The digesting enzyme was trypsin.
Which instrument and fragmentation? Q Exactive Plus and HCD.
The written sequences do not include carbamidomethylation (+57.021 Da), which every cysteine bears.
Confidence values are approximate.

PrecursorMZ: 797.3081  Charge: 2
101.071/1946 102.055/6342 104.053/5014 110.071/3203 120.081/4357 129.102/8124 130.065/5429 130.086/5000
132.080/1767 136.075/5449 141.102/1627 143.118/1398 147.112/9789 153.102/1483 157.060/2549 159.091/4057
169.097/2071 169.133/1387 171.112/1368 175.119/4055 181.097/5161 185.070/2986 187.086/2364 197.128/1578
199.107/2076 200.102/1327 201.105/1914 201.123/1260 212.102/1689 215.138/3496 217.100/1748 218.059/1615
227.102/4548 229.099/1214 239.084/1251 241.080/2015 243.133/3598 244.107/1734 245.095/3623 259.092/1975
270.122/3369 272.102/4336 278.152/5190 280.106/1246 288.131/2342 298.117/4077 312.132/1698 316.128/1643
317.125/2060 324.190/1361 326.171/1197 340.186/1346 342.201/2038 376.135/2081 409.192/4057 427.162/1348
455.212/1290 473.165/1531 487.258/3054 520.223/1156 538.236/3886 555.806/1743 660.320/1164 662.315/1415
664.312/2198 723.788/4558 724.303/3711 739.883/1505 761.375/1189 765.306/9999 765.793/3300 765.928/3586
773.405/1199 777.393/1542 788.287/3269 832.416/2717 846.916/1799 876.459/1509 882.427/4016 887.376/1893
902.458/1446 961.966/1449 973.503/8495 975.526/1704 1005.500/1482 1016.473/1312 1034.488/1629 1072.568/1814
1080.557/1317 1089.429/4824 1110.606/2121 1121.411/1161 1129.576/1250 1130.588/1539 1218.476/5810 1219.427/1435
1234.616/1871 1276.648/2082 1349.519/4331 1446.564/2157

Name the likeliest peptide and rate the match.
M(ox)PMEDSYWEMMK
Probability: 99%

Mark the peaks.
147.11 y1, 278.15 y2, 409.19 y3, 538.24 y4, 887.38 y6, 1089.43 y8, 1218.48 y9, 1349.52 y10, 1446.56 y11, 723.79 y11++, 245.10 b2, 376.14 b3, 129.10 y1-H2O, 130.09 y1-NH3, 520.22 y4-H2O, 181.10 b2-CH4SO, 217.10 a2, 765.31 precursor-CH4SO++, 473.17 int(PMED), 102.06 E immonium, 104.05 M immonium, 136.08 Y immonium, 159.09 W immonium

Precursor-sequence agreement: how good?
Since the calculated m/z is 797.3082, the error works out to -0.2 ppm.